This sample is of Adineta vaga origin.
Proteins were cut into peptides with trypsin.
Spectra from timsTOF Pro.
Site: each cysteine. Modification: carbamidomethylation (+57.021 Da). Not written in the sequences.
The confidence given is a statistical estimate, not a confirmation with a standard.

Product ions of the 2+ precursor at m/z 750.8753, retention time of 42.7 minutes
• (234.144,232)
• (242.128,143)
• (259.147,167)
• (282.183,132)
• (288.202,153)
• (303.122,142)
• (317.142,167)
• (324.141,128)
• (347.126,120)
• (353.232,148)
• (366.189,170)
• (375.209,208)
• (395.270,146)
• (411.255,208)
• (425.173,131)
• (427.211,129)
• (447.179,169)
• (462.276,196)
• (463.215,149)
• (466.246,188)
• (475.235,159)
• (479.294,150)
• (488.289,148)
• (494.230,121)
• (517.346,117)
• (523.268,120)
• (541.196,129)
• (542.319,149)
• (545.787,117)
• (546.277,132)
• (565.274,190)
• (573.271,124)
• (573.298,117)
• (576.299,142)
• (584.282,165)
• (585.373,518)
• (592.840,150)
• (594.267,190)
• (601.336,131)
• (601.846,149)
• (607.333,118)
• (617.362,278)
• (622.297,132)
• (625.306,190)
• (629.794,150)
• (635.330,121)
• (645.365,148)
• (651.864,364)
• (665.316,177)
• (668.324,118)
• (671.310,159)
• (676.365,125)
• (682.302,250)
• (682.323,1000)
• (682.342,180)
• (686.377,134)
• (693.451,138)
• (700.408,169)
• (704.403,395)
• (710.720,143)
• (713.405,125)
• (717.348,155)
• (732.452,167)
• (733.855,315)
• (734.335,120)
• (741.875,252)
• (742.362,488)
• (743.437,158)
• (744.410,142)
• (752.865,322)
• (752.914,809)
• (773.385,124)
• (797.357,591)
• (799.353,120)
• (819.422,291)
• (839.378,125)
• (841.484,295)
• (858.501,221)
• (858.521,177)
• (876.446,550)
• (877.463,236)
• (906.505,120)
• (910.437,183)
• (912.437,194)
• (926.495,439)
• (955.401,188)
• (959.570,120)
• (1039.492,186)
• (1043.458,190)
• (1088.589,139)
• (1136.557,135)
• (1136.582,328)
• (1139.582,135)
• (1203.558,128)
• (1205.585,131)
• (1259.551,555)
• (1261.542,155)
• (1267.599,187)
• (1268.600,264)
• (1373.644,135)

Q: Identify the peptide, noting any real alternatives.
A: KLGYELDGPYMSK (0.99)

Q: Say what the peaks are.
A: {"682.323": "y6", "797.357": "y7", "1259.551": "y11", "876.446": "b8", "742.362": "p-NH3++", "704.403": "b6", "819.422": "b7", "1268.600": "b11 13C", "741.875": "p-H2O++", "234.144": "y2", "462.276": "b4", "625.306": "y5", "1267.599": "b11", "1039.492": "y9", "910.437": "y8", "1136.557": "b10", "686.377": "b6-H2O", "282.183": "b3-NH3", "573.298": "b5-H2O"}

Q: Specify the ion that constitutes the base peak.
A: m/z 682.323 = y6; the last 6 residues (GPYMSK), charge 1+.

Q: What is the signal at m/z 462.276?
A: mz=462.276; ion=b4; description=the first 4 residues (KLGY), charge 1+